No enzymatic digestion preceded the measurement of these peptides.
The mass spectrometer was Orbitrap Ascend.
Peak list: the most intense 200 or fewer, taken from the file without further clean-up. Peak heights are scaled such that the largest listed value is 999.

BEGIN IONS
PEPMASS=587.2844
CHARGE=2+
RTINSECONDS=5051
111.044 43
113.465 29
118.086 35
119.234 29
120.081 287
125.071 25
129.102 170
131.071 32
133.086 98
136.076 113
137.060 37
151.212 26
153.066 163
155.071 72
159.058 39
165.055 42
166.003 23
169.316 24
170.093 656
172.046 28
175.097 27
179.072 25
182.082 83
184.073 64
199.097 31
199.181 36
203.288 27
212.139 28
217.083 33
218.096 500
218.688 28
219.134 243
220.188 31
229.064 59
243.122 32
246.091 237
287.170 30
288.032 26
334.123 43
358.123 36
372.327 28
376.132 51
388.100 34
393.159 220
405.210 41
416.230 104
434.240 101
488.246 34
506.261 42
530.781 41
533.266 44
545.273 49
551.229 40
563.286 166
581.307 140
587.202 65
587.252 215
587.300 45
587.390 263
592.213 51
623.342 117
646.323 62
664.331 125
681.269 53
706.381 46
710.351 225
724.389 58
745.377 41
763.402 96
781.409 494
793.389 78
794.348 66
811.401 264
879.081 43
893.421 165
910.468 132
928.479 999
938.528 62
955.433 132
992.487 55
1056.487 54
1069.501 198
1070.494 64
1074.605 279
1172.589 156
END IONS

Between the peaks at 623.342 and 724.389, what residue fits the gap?
The gap comes to 101.047. The residue that fits is threonine (T), residue mass 101.048.

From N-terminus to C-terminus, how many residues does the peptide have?
Its length is 10 residues.

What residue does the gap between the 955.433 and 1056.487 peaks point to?
The difference is 101.054, which corresponds to threonine (T), residue mass 101.048.

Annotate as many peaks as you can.
928.479 → y8
218.096 → a2
781.409 → y7
120.081 → immonium F
219.134 → y2
246.091 → b2
393.159 → b3
955.433 → b8
910.468 → y8-H2O
623.342 → y5
434.240 → internal FGTK
763.402 → y7-H2O
229.064 → b2-NH3
724.389 → y6
1056.487 → b9
376.132 → b3-NH3
706.381 → y6-H2O
506.261 → internal TKFE
405.210 → internal KFE
551.229 → b5
118.086 → y1
287.170 → internal GTK

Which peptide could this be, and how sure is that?
NMFGTKFETV (confident, 99%)

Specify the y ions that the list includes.
y1, y2, y5, y6, y7 and y8.

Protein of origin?
55 kDa erythrocyte membrane protein (MPP1, Q00013), residues 357 to 366.

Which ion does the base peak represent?
The peak at m/z 928.479 is assigned to y8, which represents the last 8 residues (FGTKFETV), charge 1+.